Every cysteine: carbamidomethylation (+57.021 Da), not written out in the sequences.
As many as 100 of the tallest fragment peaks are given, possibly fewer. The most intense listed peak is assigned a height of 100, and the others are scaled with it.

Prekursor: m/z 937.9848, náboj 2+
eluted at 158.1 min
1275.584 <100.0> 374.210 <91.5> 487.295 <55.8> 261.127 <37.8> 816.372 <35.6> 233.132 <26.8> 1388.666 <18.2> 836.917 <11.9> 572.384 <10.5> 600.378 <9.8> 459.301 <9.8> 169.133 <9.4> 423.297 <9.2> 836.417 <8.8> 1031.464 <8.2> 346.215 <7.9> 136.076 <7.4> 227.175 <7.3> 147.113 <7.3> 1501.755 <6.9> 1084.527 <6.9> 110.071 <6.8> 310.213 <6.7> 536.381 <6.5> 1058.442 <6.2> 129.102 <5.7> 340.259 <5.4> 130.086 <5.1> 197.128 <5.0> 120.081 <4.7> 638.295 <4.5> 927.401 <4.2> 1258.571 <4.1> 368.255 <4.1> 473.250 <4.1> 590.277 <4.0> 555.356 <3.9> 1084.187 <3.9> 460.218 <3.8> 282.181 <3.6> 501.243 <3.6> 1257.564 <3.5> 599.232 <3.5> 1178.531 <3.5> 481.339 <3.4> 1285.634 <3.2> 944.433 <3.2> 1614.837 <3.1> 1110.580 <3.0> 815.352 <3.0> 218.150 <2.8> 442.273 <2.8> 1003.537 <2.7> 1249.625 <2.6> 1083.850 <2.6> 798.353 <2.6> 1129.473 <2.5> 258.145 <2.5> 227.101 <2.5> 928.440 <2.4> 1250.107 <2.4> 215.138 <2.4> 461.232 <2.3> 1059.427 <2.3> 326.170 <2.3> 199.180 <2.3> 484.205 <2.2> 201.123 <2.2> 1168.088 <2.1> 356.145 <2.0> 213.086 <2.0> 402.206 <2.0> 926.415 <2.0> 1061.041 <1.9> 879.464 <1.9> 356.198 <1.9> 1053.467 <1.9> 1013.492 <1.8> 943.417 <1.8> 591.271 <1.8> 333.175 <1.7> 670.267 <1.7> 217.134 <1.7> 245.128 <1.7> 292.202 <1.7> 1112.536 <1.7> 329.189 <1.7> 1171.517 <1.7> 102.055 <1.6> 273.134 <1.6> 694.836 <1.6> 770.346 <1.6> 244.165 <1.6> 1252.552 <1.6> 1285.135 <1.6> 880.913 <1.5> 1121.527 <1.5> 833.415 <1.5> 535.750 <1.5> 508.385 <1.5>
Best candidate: M[Oxidation]ILLLPFSQPEEQDAK
Certainty: 0.99
Precursor mass error: +2.9 ppm
Matched intensity: 77%
Organism: Homo sapiens
Measured neutral mass: 1873.955 Da
Peaks accounted for: 1275.584 y11, 374.210 b3, 487.295 b4, 261.127 b2, 816.372 y7, 233.132 a2, 1388.666 y12, 572.384 a5, 600.378 b5, 459.301 a4, 423.297 b4-64, 1031.464 y9, 346.215 a3, 227.175 IL internal, 147.113 y1, 1501.755 y13, 310.213 b3-64, 536.381 b5-64, 129.102 y1-18, 340.259 ILL internal, 130.086 y1-17, 197.128 b2-64, 120.081 imm F, 638.295 y11^2+, 927.401 y8-17, 1258.571 y11-18 isotope, 590.277 y5, 460.218 PFSQ internal, 1257.564 y11-18, 599.232 PEEQD internal, 1178.531 y10, 944.433 y8, 1614.837 y14, 218.150 y2, 227.101 PE internal, 461.232 y4, 199.180 IL-28 internal, 484.205 QPEE internal, 201.123 y2-17, 356.145 PEE internal, 926.415 y8-18, 356.198 b3-18, 333.175 y3, 670.267 PEEQDA internal, 217.134 PF-28 internal, 245.128 PF internal, 102.055 imm E, 694.836 y12^2+

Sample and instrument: organism=Homo sapiens. Frag. method: HCD.